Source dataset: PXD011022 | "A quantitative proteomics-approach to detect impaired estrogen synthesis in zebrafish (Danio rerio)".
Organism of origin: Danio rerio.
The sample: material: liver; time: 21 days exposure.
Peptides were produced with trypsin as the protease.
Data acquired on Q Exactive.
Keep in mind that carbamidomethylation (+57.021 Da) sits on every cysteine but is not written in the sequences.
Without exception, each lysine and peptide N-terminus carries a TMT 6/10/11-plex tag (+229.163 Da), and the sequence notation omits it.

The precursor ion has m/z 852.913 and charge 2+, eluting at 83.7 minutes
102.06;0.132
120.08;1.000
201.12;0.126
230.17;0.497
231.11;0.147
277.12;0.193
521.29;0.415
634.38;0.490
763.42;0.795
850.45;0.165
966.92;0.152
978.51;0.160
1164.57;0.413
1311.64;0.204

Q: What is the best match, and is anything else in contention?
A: YQLESQEGFVEF 0.99

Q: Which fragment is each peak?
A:
102.06: E immonium
120.08: F immonium
230.17: cleaved tag
277.12: y2-H2O
521.29: b2
634.38: b3
763.42: b4
850.45: b5
978.51: b6
1164.57: b8
1311.64: b9

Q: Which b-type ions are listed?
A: b2, b3, b4, b5, b6, b8 and b9.

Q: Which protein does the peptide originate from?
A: Fatty acid binding protein 1-B.1 (fabp1b.1, Q4VBT1), residues 7 to 18.